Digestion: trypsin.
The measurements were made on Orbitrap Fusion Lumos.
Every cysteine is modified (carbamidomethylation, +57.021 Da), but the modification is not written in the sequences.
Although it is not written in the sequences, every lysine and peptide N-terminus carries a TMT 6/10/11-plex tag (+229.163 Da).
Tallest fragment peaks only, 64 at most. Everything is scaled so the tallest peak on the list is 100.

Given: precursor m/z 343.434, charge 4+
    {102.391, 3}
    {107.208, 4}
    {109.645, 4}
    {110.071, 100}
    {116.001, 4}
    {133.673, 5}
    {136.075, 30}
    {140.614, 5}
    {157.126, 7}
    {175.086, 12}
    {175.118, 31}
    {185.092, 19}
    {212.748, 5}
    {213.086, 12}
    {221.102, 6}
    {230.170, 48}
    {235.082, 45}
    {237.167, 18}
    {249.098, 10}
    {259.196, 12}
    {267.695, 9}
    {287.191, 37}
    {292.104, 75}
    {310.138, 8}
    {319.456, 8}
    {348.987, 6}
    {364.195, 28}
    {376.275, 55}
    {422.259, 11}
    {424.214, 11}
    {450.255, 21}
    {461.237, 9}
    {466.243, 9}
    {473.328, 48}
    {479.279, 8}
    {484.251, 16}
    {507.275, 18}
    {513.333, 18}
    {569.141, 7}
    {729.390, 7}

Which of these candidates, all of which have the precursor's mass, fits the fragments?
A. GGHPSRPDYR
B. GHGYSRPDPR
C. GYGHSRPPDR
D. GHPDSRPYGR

C, peptide GYGHSRPPDR.

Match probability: 0.99
Fragment assignments: 110.071 = Imm-H, 230.170 = cleaved tag, 287.191 = b1, 175.118 = y1, 136.075 = Imm-Y, 364.195 = y6^2, 450.255 = b2, 185.092 = int(PD-28), 507.275 = b3, 484.251 = y4, 259.196 = a1, 213.086 = int(PD), 424.214 = y7-17^2, 422.259 = a2, 461.237 = y8^2, 466.243 = y4-18, 479.279 = a3, 310.138 = int(PPD)